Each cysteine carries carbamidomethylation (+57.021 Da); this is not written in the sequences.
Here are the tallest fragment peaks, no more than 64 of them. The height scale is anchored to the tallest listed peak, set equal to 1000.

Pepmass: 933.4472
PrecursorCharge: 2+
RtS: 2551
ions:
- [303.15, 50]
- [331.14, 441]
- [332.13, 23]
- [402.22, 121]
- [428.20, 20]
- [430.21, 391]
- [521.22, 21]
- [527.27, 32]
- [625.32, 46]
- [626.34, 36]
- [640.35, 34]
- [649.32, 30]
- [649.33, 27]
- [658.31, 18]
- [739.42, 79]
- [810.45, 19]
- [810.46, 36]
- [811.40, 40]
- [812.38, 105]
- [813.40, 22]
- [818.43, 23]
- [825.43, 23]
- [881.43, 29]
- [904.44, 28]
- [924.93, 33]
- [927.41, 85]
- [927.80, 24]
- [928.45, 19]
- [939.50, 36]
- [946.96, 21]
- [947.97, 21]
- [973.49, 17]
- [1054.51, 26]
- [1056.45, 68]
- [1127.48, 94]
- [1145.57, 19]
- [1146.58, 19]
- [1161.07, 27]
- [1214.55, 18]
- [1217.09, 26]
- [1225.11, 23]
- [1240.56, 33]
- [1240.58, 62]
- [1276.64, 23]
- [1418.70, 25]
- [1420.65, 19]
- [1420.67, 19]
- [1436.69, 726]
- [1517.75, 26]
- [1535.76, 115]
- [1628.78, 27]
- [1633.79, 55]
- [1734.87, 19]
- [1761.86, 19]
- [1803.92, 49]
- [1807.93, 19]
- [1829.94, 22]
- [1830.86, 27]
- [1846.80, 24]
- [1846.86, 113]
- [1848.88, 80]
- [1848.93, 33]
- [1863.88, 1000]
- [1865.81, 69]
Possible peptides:
  CGLVPVLAENYKTEGES (90%)
Monoisotopic mass: 1864.8877 Da | Mass error: -4.2 ppm | Cleavages seen: 7 of 16 | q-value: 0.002 | Taxon: Bos taurus
Marked peaks: [(927.41, "y8"), (1056.45, "y9"), (1127.48, "y10"), (1240.56, "y11"), (1436.69, "y13"), (1535.76, "y14"), (331.14, "b3"), (430.21, "b4"), (527.27, "b5"), (626.34, "b6"), (739.42, "b7"), (810.45, "b8"), (939.50, "b9"), (1517.75, "y14-H2O"), (303.15, "a3"), (402.22, "a4")]

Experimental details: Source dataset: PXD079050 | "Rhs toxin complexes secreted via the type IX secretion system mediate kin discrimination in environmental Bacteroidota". Organism(s): Chryseobacterium nematophagum. Overnight culture supernatants were filtered and proteins precipitated with TCA, then digested with trypsin by FASP. Peptides were run by nanoLC on a C18 Aurora column coupled to a timsTOF HT in DDA-PASEF mode. Recorded for this sample: material: culture supernatant (secreted proteins); time: overnight culture; extract: TCA precipitation. The enzyme used for digestion was trypsin. Spectrometer: timsTOF HT.